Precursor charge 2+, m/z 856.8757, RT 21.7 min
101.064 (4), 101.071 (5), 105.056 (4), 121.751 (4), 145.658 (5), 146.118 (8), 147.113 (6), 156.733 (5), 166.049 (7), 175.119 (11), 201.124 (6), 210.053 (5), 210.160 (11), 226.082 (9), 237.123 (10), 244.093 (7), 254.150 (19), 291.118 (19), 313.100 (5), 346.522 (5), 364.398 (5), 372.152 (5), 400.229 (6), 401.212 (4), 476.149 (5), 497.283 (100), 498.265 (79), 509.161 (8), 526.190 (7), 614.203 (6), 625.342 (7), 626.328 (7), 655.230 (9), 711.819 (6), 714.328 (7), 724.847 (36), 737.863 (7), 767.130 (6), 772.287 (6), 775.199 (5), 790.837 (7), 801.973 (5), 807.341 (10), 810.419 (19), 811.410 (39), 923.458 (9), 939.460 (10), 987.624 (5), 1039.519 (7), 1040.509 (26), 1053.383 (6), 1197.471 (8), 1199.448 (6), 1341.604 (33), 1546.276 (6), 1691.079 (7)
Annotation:
175.119,y1 +R
400.229,y3 +PQ
497.283,y4 +P
625.342,y5 +Q
810.419,y7 +GQ
939.460,y8 +Q(+0.98)
1040.509,y9 +T
1341.604,y12 +GDE
244.093,b2 +EN
372.152,b3 +Q
226.082,b2-H2O
526.190,b5-H2O
655.230,b6-H2O
1199.448,b11-NH3
101.071,imm(Q)
Rank 1: ENQGDETQ(+0.98)GQQPPQR - toss-up; ENQGDETQGQQ(+0.98)PPQR - long shot; ENQGDETQGQ(+0.98)QPPQR - long shot; ENQGDETQGQQPPQ(+0.98)R - long shot
The peaks do not settle the modification site.
Neutral mass: 1711.737 Da

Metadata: The sample originates from Homo sapiens. Enzyme used for proteolysis: trypsin. The spectra were recorded with HCD fragmentation.